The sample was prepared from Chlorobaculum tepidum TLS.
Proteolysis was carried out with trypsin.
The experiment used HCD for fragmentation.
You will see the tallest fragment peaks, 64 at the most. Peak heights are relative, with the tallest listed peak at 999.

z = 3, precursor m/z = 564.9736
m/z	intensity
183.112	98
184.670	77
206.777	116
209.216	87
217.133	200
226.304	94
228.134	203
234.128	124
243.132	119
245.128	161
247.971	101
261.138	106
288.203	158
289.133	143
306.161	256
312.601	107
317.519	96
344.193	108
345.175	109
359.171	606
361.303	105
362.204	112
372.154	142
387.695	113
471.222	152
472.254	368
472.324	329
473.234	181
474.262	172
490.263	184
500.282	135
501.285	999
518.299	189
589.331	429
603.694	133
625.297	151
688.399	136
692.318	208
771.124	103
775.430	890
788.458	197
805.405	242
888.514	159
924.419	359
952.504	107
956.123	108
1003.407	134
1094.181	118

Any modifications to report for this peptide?
No, none.

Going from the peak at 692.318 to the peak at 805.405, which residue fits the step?
The gap equals 113.087 and corresponds to leucine or isoleucine (L/I), which has a residue mass of 113.084.

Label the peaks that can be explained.
362.204 = y3 +QSK | 490.263 = y4 +Q | 589.331 = y5 +V | 688.399 = y6 +V | 775.430 = y7 +S | 888.514 = y8 +L | 692.318 = b5 | 805.405 = b6 +I | 344.193 = y3-18 | 345.175 = y3-17 | 472.254 = y4-18 | 473.234 = y4-17 | 306.161 = a2 | 359.171 = int PFN

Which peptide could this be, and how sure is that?
1. WFPFNILSVVQQSK, probability 0.99

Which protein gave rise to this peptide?
Carotenoid phi-ring synthase (crtU, Q8KFK3), residues 161 to 174.

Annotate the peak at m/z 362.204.
You are looking at y3 at m/z 362.204, which corresponds to the last 3 residues (QSK), charge 1+.

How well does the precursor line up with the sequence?
Expected m/z 564.9751; deviation -2.7 ppm.